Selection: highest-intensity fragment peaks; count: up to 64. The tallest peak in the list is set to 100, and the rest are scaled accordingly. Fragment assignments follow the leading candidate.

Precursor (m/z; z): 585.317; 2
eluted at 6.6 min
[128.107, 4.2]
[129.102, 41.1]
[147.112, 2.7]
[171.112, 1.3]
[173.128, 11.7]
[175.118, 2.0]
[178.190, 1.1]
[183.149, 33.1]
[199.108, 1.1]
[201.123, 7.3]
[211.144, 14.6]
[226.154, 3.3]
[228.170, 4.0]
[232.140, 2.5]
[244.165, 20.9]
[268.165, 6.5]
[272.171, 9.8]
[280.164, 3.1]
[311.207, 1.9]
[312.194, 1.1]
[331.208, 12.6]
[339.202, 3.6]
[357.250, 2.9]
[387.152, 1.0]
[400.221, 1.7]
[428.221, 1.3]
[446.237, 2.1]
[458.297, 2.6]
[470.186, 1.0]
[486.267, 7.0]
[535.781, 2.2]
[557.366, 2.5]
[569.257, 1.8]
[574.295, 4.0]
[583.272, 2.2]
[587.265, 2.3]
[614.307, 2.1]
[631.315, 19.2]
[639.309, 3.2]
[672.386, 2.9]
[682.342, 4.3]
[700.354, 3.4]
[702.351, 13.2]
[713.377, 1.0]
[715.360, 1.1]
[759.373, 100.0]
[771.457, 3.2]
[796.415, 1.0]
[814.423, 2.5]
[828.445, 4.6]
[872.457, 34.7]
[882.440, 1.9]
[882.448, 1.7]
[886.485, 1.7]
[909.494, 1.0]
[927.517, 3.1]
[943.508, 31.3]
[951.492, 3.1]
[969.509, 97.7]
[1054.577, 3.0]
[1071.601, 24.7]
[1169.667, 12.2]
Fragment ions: 175.118 = y1, 232.140 = y2, 331.208 = y3, 446.237 = y4, 574.295 = y5, 631.315 = y6, 702.351 = y7, 759.373 = y8, 872.457 = y9, 969.509 = y10, 535.781 = y11++, 201.123 = b2, 428.221 = y4-H2O, 951.492 = y10-H2O, 280.164 = b3-H2O, 173.128 = a2, 171.112 = int(LG), 183.149 = int(PL-CO), 199.108 = int(TP), 211.144 = int(PL), 268.165 = int(PLG), 312.194 = int(TPL), 339.202 = int(PLGA)
Top hit: VTPLGAGQDVGR
Reliability: high
Chemical formula: C49H84N16O17
Theoretical neutral mass: 1168.6200 Da
Matched intensity: 63%

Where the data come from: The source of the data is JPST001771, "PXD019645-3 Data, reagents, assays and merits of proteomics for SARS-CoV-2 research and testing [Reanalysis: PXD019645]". Conditions of this sample: material: cells. The digesting enzyme was trypsin. Spectra were acquired on Orbitrap Fusion Lumos.